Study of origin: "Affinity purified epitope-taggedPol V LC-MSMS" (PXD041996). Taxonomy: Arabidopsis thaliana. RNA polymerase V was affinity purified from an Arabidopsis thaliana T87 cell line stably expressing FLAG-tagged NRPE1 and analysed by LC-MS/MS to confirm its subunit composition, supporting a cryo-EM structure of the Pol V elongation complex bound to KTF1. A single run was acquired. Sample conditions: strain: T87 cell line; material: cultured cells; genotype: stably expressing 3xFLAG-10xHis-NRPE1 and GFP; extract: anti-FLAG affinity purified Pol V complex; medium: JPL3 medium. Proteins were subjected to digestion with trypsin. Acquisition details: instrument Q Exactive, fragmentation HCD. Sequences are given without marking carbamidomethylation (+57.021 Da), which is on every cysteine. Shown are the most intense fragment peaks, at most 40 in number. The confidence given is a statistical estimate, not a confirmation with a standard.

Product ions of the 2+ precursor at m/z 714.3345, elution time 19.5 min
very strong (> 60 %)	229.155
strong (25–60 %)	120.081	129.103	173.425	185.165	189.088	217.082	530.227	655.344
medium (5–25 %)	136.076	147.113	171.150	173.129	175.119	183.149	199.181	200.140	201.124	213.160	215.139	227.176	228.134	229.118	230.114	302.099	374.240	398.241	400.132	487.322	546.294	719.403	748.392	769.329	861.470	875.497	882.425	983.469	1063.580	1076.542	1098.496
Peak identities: y1 +K (147.113), y7 (882.425), y8 +T (983.469), y9 +D (1098.496), b2 +SE (217.082), y1-H2O (129.103), a2 (189.088), imm(Y) (136.076)
Proposed peptide: SELDTLNEESYK - fairly high, 95%
Modifications: none | Formula: C60H94N14O26 | Bond coverage: 5 of 11 | Observed mass: 1426.654 Da | Termini: one end was not made by the enzyme | Stretches of unproven order: S1-E2, L6-Y11